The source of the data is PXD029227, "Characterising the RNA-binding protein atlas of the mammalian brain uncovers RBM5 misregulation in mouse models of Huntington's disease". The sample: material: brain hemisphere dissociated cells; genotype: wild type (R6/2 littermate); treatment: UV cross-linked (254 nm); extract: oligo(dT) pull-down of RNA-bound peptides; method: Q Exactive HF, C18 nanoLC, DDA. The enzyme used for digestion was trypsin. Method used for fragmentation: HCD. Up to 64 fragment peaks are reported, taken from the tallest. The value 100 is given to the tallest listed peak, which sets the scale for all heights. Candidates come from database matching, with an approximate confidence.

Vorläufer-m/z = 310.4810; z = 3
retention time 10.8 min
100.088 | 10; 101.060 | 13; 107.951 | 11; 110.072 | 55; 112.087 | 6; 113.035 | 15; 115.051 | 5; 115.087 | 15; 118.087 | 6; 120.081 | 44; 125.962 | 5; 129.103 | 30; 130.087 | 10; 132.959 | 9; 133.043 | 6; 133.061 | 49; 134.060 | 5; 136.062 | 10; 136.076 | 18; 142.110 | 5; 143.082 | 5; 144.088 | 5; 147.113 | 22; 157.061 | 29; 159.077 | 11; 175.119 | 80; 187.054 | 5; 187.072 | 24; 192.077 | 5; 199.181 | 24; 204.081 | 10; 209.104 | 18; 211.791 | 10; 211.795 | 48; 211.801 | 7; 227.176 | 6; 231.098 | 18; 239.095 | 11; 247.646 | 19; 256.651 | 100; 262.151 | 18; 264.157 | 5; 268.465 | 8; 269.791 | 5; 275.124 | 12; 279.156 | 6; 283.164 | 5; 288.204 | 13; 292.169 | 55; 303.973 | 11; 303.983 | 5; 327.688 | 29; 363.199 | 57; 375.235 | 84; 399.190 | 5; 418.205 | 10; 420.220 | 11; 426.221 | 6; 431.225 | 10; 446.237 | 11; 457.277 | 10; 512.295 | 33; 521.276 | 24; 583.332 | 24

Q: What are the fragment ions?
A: 175.119 = y1 +R | 288.204 = y2 +L | 375.235 = y3 +S | 512.295 = y4 +H | 256.651 = y4++ | 583.332 = y5 +A | 292.169 = y5++ | 327.688 = y6++ +A | 247.646 = y4-H2O++ | 283.164 = y5-H2O++ | 399.190 = y7-NH3++ | 115.087 = int. AA-CO | 143.082 = int. AA | 209.104 = int. AH | 110.072 = imm. H | 112.087 = imm. R-NH3 | 133.043 = imm. C(cam)

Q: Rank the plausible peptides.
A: DC(cam)AAHSLR 99%

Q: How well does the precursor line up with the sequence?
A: The computed m/z is 310.4801; the error is therefore +2.9 ppm.

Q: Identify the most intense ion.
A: The ion y4++ accounts for m/z 256.651: the last 4 residues (HSLR), charge 2+.

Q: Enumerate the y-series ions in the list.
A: y1, y2, y3, y4, y5 and y6.